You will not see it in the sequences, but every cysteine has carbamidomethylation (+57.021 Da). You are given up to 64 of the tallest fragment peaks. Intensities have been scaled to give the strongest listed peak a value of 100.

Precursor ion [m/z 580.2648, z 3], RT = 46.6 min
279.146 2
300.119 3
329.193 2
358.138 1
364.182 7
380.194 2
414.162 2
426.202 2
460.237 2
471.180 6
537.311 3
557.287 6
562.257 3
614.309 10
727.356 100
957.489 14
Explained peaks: 329.19 y3 +GPR | 460.24 y4 +M | 557.29 y5 +P | 279.15 y5²⁺ | 614.31 y6 +G | 727.36 y7 +P(ox) | 364.18 y7²⁺ | 358.14 b4 | 300.12 internal P(ox)GE | 414.16 internal P(ox)GEN | 471.18 internal P(ox)GENG
Call: GENGLP(ox)GENGAP(ox)GPMGPR - 35% or other - 65%
Precursor neutral mass: 1737.773 Da

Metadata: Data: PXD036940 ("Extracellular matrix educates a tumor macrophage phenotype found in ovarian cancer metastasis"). Sample: Homo sapiens. Experimental condition: clinical group: ovarian cancer metastasis; extract: ECM enrichment, urea solubilization, trypsin digest. Protease for the digest: trypsin. Instrument used: Q Exactive.